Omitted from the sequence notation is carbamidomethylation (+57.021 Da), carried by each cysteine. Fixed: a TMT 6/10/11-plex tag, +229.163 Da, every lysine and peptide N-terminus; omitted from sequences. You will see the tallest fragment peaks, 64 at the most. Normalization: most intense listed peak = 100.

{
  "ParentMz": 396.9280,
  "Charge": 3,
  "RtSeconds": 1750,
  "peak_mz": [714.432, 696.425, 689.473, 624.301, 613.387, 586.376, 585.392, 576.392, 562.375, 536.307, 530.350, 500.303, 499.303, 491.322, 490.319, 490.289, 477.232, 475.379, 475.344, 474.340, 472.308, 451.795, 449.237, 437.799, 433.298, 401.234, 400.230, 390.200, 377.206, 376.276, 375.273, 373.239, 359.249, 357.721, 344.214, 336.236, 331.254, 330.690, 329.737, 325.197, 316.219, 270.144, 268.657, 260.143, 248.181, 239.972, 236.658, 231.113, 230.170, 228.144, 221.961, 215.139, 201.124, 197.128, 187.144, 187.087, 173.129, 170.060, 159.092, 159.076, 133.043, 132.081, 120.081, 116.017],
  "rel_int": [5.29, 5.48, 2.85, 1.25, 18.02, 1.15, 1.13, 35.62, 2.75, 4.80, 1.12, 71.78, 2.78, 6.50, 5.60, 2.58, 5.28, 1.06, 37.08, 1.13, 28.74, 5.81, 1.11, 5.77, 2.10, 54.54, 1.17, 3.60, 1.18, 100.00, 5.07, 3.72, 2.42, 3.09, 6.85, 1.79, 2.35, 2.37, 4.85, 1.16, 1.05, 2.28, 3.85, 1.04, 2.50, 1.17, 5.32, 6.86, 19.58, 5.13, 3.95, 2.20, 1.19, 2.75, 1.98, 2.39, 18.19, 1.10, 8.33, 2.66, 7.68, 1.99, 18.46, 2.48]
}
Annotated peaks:
376.276 y1
475.344 y2
576.392 y3
689.473 y4
344.214 b1
401.234 b2
500.303 b3
613.387 b4
714.432 b5
359.249 y1-NH3
336.236 y4-H2O++
696.425 b5-H2O
316.219 a1
373.239 a2
472.308 a3
585.392 a4
173.129 internal TV-CO
187.144 internal IT-CO
197.128 internal IT-H2O
201.124 internal TV
215.139 internal IT
230.170 tag ion
Top candidate: NGVITVK (0.99)
Modifications: only the fixed ones
Formula: C48[13C]8H99N11[15N]2O14
Theoretical neutral mass: 1187.7644 Da
Error: -1.8 ppm
Intensity explained: 73%
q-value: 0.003
Order not fixed by the main ion series: none

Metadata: The sample comes from Eriocheir sinensis. Sample details: material: androgenic gland. Digest: trypsin. MS2 spectra: HCD, acquired on Q Exactive HF.